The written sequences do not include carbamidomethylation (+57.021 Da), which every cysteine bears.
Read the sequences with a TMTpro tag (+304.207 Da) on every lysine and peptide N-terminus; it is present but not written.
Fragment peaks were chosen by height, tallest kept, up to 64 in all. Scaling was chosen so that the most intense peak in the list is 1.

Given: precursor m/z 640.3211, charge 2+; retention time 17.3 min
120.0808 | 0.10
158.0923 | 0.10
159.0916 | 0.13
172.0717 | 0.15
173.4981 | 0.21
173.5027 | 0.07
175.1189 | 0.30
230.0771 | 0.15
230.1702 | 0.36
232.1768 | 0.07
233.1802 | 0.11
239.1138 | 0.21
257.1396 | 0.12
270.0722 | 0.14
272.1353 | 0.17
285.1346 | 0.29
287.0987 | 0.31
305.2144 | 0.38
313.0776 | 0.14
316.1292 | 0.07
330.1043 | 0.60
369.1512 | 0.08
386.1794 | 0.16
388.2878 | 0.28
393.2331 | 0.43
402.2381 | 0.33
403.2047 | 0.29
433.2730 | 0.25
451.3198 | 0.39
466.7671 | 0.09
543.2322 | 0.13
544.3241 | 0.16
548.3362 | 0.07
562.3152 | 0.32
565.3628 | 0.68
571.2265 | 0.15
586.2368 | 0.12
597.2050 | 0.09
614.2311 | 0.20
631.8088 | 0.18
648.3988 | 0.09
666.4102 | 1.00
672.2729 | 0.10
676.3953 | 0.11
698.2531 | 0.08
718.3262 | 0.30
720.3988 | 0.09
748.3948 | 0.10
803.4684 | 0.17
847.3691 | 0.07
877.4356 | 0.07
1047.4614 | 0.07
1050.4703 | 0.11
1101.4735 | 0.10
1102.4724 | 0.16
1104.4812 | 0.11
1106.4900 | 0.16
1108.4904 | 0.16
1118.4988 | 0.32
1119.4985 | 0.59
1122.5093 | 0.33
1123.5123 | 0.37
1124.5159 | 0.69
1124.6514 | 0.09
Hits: {"QEWENNR": "highly likely, 95%"}
Molecular formula: C48[13C]7H83N15[15N]2O18
Calculated mass: 1278.6278 Da
Mass error: -0.1 ppm
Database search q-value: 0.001
Residues whose order the peaks leave open: none
Peak labels:
| m/z | ion |
|---|---|
| 158.0923 | y1-NH3 |
| 159.0916 | imm W |
| 175.1189 | y1 |
| 272.1353 | y2-NH3 |
| 305.2144 | cleaved tag |
| 386.1794 | y3-NH3 |
| 403.2047 | y3 |
| 433.2730 | b1 |
| 562.3152 | b2 |
| 631.8088 | prec-NH3 2+ |
| 718.3262 | y5 |
| 720.3988 | a3 |
| 748.3948 | b3 |
| 847.3691 | y6 |
| 877.4356 | b4 |

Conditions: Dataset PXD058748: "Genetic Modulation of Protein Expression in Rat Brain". Sample source (organism): Rattus norvegicus. Experimental condition: material: whole brain. Proteolytic enzyme: trypsin. Peptides were fragmented with HCD and the spectra were recorded on Orbitrap Fusion.